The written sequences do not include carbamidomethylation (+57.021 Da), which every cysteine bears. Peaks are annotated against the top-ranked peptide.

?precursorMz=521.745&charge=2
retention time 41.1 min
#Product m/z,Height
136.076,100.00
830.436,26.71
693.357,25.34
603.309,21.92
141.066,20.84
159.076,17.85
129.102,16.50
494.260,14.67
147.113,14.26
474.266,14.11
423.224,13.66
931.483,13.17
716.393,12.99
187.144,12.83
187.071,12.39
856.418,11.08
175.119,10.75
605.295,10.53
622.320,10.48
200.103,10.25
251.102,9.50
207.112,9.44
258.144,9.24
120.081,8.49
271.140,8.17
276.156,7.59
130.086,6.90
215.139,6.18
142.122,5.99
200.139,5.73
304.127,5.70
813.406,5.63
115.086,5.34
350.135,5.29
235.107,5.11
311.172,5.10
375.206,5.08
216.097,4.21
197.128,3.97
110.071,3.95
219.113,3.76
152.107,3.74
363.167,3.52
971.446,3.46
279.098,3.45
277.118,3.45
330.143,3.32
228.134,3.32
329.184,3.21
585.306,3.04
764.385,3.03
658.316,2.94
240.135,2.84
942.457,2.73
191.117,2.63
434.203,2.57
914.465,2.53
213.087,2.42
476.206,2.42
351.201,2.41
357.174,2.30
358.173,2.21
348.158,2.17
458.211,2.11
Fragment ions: 147.11 y1, 276.16 y2, 423.22 y3, 494.26 y4, 622.32 y5, 693.36 y6, 856.42 y7, 971.45 y8, 187.07 b2, 350.14 b3, 129.10 y1-H2O, 130.09 y1-NH3, 258.14 y2-H2O, 605.30 y5-NH3, 159.08 a2, 191.12 int AF-CO, 200.10 int AQ, 207.11 int YA-CO, 219.11 int AF, 235.11 int YA, 251.10 int DY-CO, 271.14 int AQA, 277.12 int FE, 279.10 int DY, 330.14 int AFE-H2O, 348.16 int AFE, 363.17 int YAQ, 434.20 int YAQA, 120.08 immonium F, 136.08 immonium Y
Leading candidate: ADYAQAFEK (99%)
Monoisotopic mass: 1041.4767 Da
Intensity explained: 61%
Bonds covered: 8 of 8
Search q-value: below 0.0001
Protein: TRAP-type C4-dicarboxylate transport system, periplasmic component (Rmet_4846, Q1LDR8)
Taxon: Cupriavidus metallidurans
Measured neutral mass: 1041.475 Da

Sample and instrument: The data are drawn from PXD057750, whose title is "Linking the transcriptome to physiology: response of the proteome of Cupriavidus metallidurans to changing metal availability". The sample under study is from Cupriavidus metallidurans CH34. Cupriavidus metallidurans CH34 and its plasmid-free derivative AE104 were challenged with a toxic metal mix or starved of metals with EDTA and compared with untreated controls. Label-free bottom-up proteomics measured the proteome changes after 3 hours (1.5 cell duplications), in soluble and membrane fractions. Experimental condition: medium: Tris-buffered mineral salt medium with sodium gluconate. Protease used: trypsin. Spectra were acquired by HCD fragmentation; the instrument was Orbitrap Exploris 480.